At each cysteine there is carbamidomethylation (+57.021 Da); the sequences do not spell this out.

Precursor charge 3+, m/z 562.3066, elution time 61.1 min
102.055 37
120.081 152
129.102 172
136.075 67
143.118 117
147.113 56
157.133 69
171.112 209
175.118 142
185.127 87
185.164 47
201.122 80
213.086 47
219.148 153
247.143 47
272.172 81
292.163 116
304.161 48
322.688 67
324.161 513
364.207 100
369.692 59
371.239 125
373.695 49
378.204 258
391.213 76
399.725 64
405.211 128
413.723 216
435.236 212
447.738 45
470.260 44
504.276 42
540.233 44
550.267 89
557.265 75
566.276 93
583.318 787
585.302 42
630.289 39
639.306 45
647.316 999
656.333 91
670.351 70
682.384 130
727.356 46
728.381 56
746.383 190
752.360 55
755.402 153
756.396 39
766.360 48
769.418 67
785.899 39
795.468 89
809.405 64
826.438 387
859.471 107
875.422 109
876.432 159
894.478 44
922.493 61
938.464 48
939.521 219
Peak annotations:
175.118  y_1
435.236  y_3
550.267  y_4
647.316  y_5
324.161  y_5^2
746.383  y_6
373.695  y_6^2
859.471  y_7
171.112  b_2
755.402  b_7
378.204  b_7^2
826.438  b_8
413.723  b_8^2
939.521  b_9
470.260  b_9^2
682.384  b_13^2
371.239  y_3-CH4SO
583.318  y_5-CH4SO
630.289  y_5-NH3
292.163  y_5-CH4SO^2
795.468  y_7-CH4SO
369.692  b_7-NH3^2
809.405  b_8-NH3
405.211  b_8-NH3^2
922.493  b_9-NH3
143.118  a_2
157.133  internal-AL-CO
185.127  internal-AL
213.086  internal-PD
Shortlist:
1. VAVKDNQALVPDLM(ox)R (confidence 0.99)
Formula: C72H125N21O23S; Precursor error: +0.1 ppm; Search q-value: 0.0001; Precursor neutral mass: 1683.898 Da; Order not fixed by the main ion series: V1-A2, V3-Q7

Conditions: Source organism: Marchantia polymorpha. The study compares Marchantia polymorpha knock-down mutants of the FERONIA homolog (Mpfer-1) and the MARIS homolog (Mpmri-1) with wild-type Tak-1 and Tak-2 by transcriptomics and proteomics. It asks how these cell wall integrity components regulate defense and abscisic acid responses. Conditions of this sample: run type: fraction series; material: thallus with rhizoids; pooled conditions: Tak-1, Tak-2, Mpfer-1, Mpmri-1; extract: strong cation exchange fractionation; fraction: SCX fraction 7. Digestion: trypsin. Which instrument and fragmentation? Q Exactive Plus and HCD.